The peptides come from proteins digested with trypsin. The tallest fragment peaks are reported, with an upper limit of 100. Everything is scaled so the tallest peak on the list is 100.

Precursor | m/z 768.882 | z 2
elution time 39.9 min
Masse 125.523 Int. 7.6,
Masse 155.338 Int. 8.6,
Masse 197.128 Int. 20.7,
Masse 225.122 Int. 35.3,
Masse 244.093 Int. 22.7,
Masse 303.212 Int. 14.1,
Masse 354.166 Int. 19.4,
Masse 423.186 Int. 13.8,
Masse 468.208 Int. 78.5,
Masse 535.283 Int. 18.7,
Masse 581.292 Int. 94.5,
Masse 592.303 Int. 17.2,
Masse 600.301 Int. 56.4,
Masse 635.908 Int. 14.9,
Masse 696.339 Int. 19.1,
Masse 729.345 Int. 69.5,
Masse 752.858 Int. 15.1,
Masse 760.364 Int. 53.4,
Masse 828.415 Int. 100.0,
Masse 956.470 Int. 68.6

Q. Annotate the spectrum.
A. a(2) at 197.13, b(2) at 225.12, int. EN at 244.09, y(2) at 303.21, b(3) at 354.17, b(4) at 468.21, y(8)(2+) at 535.28, b(5) at 581.29, y(9)(2+) at 592.30, y(4) at 600.30, y(5) at 729.35, precursor-NH3(2+) at 760.36, y(6) at 828.42, y(7) at 956.47

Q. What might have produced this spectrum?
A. [Gln->pyro-Glu]-QLENLQVEC[Carbamidomethyl]HRK (99%)